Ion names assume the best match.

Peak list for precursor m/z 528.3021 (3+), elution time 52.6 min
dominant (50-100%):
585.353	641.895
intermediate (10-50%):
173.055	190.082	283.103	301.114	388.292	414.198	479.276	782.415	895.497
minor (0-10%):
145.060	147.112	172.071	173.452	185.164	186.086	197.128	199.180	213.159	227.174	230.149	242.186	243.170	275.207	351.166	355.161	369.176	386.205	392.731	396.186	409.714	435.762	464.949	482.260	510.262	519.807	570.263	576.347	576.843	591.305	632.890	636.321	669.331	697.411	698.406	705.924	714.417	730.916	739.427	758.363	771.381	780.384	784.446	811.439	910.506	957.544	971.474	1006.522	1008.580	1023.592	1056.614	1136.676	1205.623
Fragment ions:
147.11 y1 +K
275.21 y2 +K
388.29 y3 +L
714.42 y6 +PND
435.76 y7^2+ +R
957.54 y8 +S
479.28 y8^2+
1056.61 y9 +V
585.35 y10^2+ +I
641.90 y11^2+ +I
705.92 y12^2+ +Q
173.06 b2 +DG
301.11 b3 +Q
414.20 b4 +I
519.81 y9-H2O^2+
576.35 y10-H2O^2+
576.84 y10-NH3^2+
632.89 y11-H2O^2+
697.41 y12-NH3^2+
283.10 b3-H2O
396.19 b4-H2O
145.06 a2
386.21 a4
185.16 int IV-CO
186.09 int GQ
199.18 int II-CO
213.16 int IV
227.17 int II
242.19 int LK
Best candidate: DGQIIVSRPNDLKK (prob. 99%)
Bonds covered: 10 of 13
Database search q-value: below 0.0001
Order taken from the database: D1-G2, P9-D11

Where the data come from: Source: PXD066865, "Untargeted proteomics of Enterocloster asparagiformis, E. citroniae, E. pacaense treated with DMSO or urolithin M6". Experimental condition: material: cell lysate; treatment: vehicle (DMSO); time: 4 h. Cleaved with trypsin. What were the spectra measured on? Orbitrap Fusion.